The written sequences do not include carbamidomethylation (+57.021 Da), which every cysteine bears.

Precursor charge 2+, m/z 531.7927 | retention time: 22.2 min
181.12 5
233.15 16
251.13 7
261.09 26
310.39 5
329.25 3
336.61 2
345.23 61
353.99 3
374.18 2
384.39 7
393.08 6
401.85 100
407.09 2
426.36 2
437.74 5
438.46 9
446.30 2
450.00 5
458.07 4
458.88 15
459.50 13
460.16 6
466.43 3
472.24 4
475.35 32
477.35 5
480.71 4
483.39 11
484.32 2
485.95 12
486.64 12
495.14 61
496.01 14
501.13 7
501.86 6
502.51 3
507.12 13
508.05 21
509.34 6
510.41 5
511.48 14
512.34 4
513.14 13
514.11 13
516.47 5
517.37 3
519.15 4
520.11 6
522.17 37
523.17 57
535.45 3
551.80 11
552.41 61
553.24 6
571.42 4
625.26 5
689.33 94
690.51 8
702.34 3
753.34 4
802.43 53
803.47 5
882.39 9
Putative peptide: LFIHNQER[Label:13C(6)]
Posterior probability: 99%
Monoisotopic mass: 1061.5714 Da; Matched intensity: 62%; Backbone bonds with an ion: 7 of 7; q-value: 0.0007; Neutral mass: 1061.571 Da; Order not fixed by the main ion series: none
Peak assignments: 181.12 y(1); 233.15 a(2); 261.09 b(2); 345.23 y(5)(2+); 374.18 b(3); 401.85 y(6)(2+); 438.46 y(3); 475.35 y(7)(2+); 483.39 a(4); 511.48 b(4); 512.34 b(4) 13C; 523.17 precursor-18(2+); 552.41 y(4); 553.24 y(4) 13C; 625.26 b(5); 689.33 y(5); 690.51 y(5) 13C; 753.34 b(6); 802.43 y(6); 803.47 y(6) 13C; 882.39 b(7)

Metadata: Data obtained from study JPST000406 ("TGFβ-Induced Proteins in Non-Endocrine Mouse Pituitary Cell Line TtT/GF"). Organism(s): Mus musculus. Conditions of this sample: strain: TtT/GF; material: cultured cells; silac mix: vehicle (light) and SB431542 TGFβ receptor I inhibitor (heavy); fraction: fraction 15. Protease for the digest: trypsin. Data acquired on LTQ Orbitrap. Fragment tolerance: 0.5 m/z.